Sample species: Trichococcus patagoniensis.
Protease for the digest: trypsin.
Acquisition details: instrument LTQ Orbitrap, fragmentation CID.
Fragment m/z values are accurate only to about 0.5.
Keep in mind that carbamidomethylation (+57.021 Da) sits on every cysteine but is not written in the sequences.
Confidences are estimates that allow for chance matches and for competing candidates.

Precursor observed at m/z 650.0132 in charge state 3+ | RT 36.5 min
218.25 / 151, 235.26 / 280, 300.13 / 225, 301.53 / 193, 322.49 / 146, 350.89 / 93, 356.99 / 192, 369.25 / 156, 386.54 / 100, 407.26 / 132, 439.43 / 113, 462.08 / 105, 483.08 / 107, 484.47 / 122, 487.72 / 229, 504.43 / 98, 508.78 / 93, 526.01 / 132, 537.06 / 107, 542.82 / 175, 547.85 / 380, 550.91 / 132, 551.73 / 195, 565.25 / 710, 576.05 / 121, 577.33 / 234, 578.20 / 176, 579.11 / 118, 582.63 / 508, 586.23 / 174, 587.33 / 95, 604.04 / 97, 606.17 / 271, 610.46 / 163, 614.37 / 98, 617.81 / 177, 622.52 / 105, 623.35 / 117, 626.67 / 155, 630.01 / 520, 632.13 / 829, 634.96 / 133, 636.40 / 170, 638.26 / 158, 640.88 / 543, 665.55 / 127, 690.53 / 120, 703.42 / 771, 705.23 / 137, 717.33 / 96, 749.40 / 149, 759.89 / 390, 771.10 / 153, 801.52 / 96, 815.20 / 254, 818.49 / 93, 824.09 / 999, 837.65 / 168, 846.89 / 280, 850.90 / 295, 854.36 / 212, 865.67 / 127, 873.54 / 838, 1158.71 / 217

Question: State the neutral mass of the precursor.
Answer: 1947.018 Da, i.e. (m/z − 1.00728) × 3.

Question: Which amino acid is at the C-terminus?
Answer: That is lysine (K).

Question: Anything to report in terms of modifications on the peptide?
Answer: No.

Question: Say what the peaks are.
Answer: {"y10(2+)": 537.06, "y11(2+) +G": 565.25, "y12(2+) +E": 630.01, "y13(2+) +F": 703.42, "y14(2+) +I": 759.89, "y15(2+) +Q": 824.09, "y16(2+) +V": 873.54, "y16(3+)": 582.63, "y17(3+) +M": 626.67, "b6": 690.53, "b16(2+)": 850.90}

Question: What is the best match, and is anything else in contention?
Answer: AMVQIFEGPSGINIKDTK, very strong